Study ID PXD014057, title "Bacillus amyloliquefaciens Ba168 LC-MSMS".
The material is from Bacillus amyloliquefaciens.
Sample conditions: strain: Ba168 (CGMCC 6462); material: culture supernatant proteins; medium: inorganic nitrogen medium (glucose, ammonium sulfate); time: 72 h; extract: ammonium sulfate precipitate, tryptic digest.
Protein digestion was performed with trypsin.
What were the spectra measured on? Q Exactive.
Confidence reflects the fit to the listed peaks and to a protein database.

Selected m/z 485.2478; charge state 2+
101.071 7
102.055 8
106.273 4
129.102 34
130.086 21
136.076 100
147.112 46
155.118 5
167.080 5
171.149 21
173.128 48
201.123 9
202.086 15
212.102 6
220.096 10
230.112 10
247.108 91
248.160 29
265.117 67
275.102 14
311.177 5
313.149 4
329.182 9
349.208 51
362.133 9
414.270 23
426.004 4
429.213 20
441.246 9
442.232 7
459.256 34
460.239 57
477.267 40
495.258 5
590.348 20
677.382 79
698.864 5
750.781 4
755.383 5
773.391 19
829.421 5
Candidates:
#1 EYSIQTTK, 99%
Modifications: none
Elemental formula: C42H68N10O16
Calculated mass: 968.4815 Da
Error: -0.4 ppm
Intensity explained: 72%
Bonds covered: 6 of 7
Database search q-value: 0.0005
Neutral mass: 968.481 Da
Marked peaks:
101.07: imm. Q
102.06: a1
129.10: y1-18
130.09: y1-17
136.08: imm. Y
147.11: y1
173.13: internal SI-28
201.12: internal SI
212.10: internal QT-18
230.11: internal QT
248.16: y2
265.12: a2
275.10: b2-18
329.18: internal SIQ
349.21: y3
362.13: b3-18
459.26: y4-18
460.24: y4-17
477.27: y4
590.35: y5
677.38: y6